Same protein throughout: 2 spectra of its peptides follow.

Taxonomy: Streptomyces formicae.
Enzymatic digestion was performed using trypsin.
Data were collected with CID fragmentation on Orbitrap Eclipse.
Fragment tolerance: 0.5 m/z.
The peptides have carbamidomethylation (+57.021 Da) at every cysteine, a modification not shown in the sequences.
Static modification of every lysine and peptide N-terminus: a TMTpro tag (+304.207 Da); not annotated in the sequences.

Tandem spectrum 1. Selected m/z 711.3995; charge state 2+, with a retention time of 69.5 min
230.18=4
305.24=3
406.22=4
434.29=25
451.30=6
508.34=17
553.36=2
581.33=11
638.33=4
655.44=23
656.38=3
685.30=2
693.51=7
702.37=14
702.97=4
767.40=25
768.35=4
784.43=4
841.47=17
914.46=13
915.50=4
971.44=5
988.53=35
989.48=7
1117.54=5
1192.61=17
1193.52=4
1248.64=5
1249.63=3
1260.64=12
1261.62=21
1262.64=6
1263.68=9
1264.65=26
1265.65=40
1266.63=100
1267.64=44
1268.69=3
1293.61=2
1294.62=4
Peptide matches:
1. EFGEFGK (firm)
Fragment matches:
406.22  a1
434.29  b1
451.30  y1
508.34  y2
553.36  a2
581.33  b2
655.44  y3
656.38  y3 isotope
702.37  p-H2O 2+
767.40  b4
768.35  b4 isotope
784.43  y4
841.47  y5
914.46  b5
915.50  b5 isotope
971.44  b6
988.53  y6
989.48  y6 isotope

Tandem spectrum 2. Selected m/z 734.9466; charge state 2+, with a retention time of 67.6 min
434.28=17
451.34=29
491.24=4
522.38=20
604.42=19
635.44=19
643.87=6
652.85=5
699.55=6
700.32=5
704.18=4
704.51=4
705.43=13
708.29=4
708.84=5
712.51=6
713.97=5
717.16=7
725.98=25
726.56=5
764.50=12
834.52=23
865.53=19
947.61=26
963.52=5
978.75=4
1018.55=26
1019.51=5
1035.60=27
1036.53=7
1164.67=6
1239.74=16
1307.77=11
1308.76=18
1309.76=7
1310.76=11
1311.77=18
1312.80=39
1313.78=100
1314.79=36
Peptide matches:
1. EGLTELAK (firm)
Fragment matches:
434.28  b1
451.34  y1
491.24  b2
522.38  y2
604.42  b3
635.44  y3
705.43  b4
725.98  p-H2O 2+
764.50  y4
834.52  b5
865.53  y5
947.61  b6
978.75  y6
1018.55  b7
1019.51  b7 isotope
1035.60  y7
1036.53  y7 isotope

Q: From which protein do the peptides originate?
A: Transcriptional regulator, PadR family (KY5_5407c, A0A291QG53).

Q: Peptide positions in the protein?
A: EGLTELAK (241-248), EFGEFGK (249-255).

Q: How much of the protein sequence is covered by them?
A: 4%, that is 15 of 362 residues.